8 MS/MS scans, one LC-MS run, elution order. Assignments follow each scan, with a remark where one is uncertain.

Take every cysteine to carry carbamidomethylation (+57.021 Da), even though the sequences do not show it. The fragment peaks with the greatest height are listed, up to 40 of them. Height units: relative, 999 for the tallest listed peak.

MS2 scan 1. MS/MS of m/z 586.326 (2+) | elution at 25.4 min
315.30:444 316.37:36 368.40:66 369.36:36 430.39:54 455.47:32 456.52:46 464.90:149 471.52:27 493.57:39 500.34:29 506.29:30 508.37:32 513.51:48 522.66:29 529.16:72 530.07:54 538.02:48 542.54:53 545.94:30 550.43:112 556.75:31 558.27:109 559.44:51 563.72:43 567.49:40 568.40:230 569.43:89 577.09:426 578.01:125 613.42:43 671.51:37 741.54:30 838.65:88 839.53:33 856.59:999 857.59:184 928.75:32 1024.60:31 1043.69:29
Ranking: {"LEQELKDPAK with an M+1 precursor": 0.99}
Formula: C51H87N13O18
Neutral mass: 1170.637 Da (M+1 peak)
Fragment annotation:
* 315.30 = y3
* 430.39 = y4
* 558.27 = y5
* 671.51 = y6
* 464.90 = y8++
* 500.34 = b4
* 613.42 = b5
* 741.54 = b6
* 856.59 = b7
* 1024.60 = b9
* 838.65 = b7-H2O
* 577.09 = prec-H2O++
* 559.44 = y5 isotope
* 857.59 = b7 isotope

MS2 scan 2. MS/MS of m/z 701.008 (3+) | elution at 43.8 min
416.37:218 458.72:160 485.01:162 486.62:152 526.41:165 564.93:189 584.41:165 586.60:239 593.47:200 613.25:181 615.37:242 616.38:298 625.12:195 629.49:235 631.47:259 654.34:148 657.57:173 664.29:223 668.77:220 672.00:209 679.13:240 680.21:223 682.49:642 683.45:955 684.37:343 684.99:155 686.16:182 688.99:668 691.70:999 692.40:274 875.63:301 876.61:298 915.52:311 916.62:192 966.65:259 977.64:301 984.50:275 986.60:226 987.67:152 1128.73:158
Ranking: {"QELCQAGGAGPDGTDGQLVVK with an M+1 precursor": 0.80}
Neutral mass: 2100.002 Da (M+1 peak)
Fragment annotation:
* 586.60 = y5
* 1128.73 = y11
* 564.93 = y11++
* 593.47 = y12++
* 657.57 = y14++
* 686.16 = y15++
* 986.60 = y20++
* 915.52 = b9
* 486.62 = b10++
* 672.00 = b14++
* 977.64 = b20++
* 526.41 = b11-H2O++

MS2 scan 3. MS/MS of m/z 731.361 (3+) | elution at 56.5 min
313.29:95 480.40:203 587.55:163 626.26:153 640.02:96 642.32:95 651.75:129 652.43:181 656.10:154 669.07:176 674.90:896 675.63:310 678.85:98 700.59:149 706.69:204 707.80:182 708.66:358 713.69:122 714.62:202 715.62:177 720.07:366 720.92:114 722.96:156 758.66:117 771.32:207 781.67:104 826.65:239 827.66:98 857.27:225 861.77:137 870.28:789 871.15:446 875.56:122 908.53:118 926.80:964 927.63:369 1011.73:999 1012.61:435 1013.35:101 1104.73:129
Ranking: {"AVGLISHVLEQNQEGDAAYR plus a sodium ion in place of a proton (+21.982 Da), site not determined": 0.90}
Neutral mass: 2191.061 Da
Fragment annotation:
* 480.40 = y4
* 652.43 = y6
* 651.75 = y11++
* 708.66 = y12++
* 826.65 = y14++
* 870.28 = y15++
* 926.80 = y16++
* 1011.73 = y18++
* 674.90 = y18+++
* 642.32 = b12++
* 706.69 = b13++
* 771.32 = b14++
* 857.27 = b16++
* 313.29 = a4

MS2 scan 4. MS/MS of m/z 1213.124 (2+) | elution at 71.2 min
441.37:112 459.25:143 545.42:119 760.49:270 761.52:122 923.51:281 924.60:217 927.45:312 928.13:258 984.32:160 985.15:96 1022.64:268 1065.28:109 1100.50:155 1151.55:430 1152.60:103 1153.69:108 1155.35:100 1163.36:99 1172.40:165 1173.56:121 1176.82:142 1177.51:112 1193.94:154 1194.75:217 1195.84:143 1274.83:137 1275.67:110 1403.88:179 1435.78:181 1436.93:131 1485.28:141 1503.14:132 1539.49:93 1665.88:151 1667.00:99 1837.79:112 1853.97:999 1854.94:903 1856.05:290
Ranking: {"IITMLPSSM(ox)NAVEVYSGAN(deam)GILK": 0.80}
Neutral mass: 2424.233 Da
Fragment annotation:
* 545.42 = y5
* 760.49 = y8
* 923.51 = y9
* 1022.64 = y10
* 1151.55 = y11
* 1435.78 = y14
* 1853.97 = y18
* 927.45 = y18++
* 984.32 = y19++
* 459.25 = b4
* 1274.83 = b12
* 1403.88 = b13
* 1665.88 = b15
* 441.37 = b4-H2O
* 761.52 = y8 isotope
* 1152.60 = y11 isotope
* 1275.67 = b12 isotope
* 1436.93 = y14 isotope
* 1667.00 = b15 isotope
* 1854.94 = y18 isotope

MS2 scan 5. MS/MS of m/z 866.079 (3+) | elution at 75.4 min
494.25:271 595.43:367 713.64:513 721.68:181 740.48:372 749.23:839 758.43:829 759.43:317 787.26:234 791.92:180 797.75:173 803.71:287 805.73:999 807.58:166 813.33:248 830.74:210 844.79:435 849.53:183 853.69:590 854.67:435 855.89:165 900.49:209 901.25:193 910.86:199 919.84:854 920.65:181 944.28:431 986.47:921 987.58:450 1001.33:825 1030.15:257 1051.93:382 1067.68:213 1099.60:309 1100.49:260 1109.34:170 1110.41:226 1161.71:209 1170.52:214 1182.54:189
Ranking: {"KADPQEAINCLNAAIDIYTDM(ox)GR with an M+1 precursor": 0.25, "KADPQEAIN(deam)CLNAAIDIYTDM(ox)GR": 0.25, "KADPQEAINCLN(deam)AAIDIYTDM(ox)GR": 0.25, "KADPQ(deam)EAINCLNAAIDIYTDM(ox)GR": 0.05}
Neutral mass: 2595.215 Da (M+1 peak)
Fragment annotation for the leading candidate:
* 494.25 = y4
* 595.43 = y5
* 758.43 = y6
* 986.47 = y8
* 1099.60 = y9
* 1170.52 = y10
* 740.48 = b7
* 713.64 = b13++
* 749.23 = b14++
* 805.73 = b15++
* 919.84 = b17++
* 1001.33 = b18++
* 1051.93 = b19++
* 1109.34 = b20++
* 1182.54 = b21++
* 759.43 = y6 isotope
* 987.58 = y8 isotope
* 1100.49 = y9 isotope

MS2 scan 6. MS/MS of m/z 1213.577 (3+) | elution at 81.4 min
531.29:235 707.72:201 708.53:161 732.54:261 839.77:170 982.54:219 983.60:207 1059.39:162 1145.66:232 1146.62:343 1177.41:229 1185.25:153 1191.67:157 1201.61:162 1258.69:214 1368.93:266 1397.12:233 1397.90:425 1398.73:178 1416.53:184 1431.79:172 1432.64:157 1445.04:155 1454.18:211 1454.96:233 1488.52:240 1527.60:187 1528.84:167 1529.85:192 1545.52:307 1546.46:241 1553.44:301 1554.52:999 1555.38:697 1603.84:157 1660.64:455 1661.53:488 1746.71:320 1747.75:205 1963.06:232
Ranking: {"FENAAAGNKPEAVEVTFADFDGVLYHISNPN(deam)GDK with an M+1 precursor": 0.30, "FEN(deam)AAAGNKPEAVEVTFADFDGVLYHISNPN(deam)GDK": 0.15, "FENAAAGN(deam)KPEAVEVTFADFDGVLYHISNPN(deam)GDK": 0.10, "FENAAAGNKPEAVEVTFADFDGVLYHISN(deam)PN(deam)GDK": 0.10}
Neutral mass: 3637.709 Da (M+1 peak)
Fragment annotation for the leading candidate:
* 531.29 = y5
* 732.54 = y7
* 982.54 = y9
* 1145.66 = y10
* 1258.69 = y11
* 1529.85 = y14
* 1553.44 = y29++
* 1397.12 = b26++
* 1454.18 = b27++
* 1554.52 = b29++
* 1660.64 = b31++
* 1746.71 = b33++
* 1445.04 = b27-H2O++
* 1488.52 = b28-H2O++
* 1545.52 = b29-H2O++

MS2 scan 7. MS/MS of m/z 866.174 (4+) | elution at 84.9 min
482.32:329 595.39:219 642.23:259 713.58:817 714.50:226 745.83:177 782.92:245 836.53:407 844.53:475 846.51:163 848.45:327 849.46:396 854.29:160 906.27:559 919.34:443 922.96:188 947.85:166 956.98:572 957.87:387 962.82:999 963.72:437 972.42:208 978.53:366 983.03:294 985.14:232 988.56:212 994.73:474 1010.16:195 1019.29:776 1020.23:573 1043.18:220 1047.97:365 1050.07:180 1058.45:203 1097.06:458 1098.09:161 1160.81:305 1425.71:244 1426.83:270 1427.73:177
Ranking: {"YDKNSDGKIEM(ox)AELAQ(deam)ILPTEENFLLCFR": 0.50, "YDKN(deam)SDGKIEM(ox)AELAQILPTEENFLLCFR": 0.20}
The fragments leave the site open.
Neutral mass: 3460.667 Da
Fragment annotation for the leading candidate:
* 482.32 = y3
* 595.39 = y4
* 1425.71 = y11
* 713.58 = y11++
* 983.03 = y16++
* 906.27 = b16++
* 962.82 = b17++
* 642.23 = b17+++
* 745.83 = b20+++
* 1010.16 = b18-H2O++
* 1058.45 = b19-H2O++
* 1019.29 = b18++ or y26+++
* 1426.83 = y11 isotope

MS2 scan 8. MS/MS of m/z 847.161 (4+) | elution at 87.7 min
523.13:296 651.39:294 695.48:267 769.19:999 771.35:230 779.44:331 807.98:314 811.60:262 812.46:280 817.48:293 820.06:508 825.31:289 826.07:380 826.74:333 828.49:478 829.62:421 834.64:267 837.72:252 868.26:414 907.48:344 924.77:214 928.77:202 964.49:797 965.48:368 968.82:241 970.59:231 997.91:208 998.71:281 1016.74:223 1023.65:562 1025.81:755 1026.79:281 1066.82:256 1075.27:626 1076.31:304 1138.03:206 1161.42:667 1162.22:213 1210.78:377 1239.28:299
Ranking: {"SALQAIGVEAHQAIM(ox)IGDDIVGDVGGAQQCGMR with an M+2 precursor": 0.90}
Formula: C139H231N43O49S3
Neutral mass: 3384.615 Da (M+2 peak)
Fragment annotation:
* 651.39 = y5
* 779.44 = y6
* 907.48 = y8
* 964.49 = y9
* 868.26 = y17++
* 924.77 = y18++
* 997.91 = y19++
* 695.48 = b14++
* 769.19 = b15++
* 1025.81 = b20++
* 1075.27 = b21++
* 1161.42 = b23++
* 1210.78 = b24++
* 1239.28 = b25++
* 1016.74 = b20-H2O++
* 965.48 = y9 isotope

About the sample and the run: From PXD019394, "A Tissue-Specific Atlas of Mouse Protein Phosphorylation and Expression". In terms of species, the sample is from Mus musculus. Part of a tissue atlas of mouse protein expression and phosphorylation across nine tissues. These runs hold brain protein expression profiled by GeLC-MS, with 12 gel slices, and testis phosphoproteome profiled by SCX fractionation and IMAC enrichment, with 12 fractions each injected twice. Conditions of this sample: run type: fraction series; material: brain; extract: whole proteome, in-gel tryptic digest; fraction: 10. The protein sample was treated with trypsin for digestion. The peptide ions were fragmented by CID; the mass spectrometer was LTQ Orbitrap. Fragment masses are of low resolution, good to about 0.5 m/z.